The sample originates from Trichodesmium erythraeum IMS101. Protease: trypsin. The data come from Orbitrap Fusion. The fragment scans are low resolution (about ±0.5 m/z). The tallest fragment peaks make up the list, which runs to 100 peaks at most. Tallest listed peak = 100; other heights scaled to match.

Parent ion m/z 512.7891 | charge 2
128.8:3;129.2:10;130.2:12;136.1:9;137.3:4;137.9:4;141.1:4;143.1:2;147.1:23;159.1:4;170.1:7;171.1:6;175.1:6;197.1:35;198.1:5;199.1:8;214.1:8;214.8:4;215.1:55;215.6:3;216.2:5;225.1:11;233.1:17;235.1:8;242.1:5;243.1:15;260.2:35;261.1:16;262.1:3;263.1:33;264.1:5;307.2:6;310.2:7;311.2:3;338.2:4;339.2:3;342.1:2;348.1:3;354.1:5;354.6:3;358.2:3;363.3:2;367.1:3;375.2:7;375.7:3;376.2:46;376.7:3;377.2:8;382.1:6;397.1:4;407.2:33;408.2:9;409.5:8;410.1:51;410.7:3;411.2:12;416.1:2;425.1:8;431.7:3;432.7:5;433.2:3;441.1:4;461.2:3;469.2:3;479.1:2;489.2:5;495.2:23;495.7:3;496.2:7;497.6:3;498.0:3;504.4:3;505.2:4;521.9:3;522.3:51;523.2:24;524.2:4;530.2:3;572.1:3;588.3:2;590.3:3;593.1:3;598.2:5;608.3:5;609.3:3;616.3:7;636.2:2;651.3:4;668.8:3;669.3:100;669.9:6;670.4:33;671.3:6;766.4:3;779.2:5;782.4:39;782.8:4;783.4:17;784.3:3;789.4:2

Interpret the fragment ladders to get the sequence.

Precursor: m/z 512.7891; charge: 2+; neutral mass: 1023.564 Da.

y series, read from the C-terminus, beginning at water plus a proton (19.018):
y1 147.1: +128.1 = K/Q
y2 260.2: +113.1 = L/I
y3 407.2: +147.0 = F
y4 522.3: +115.1 = D
y5 669.3: +147.0 = F
y6 782.4: +113.1 = L/I
The whole peptide (MH+) lies 242.2 above the last y ion, matching possibly E + L/I, or K/Q + N

These steps get as far as <242.2>LFDFL(K/Q), leaving the gaps open. L stands for leucine or isoleucine, which have the same mass.

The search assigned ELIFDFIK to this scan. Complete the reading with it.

242.2 = EL (calculated 242.127)
The whole peptide comes to 1023.564 Da, against 1023.564 measured.

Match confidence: high, 99%
Peak labels: y1 147.1, a2 215.1, b2-H2O 225.1, y2-H2O 242.1, b2 243.1, y2 260.2, b3-H2O 338.2, y3 407.2, y3 iso1 408.2, y4 522.3, y5-H2O 651.3, y5 669.3, y6 782.4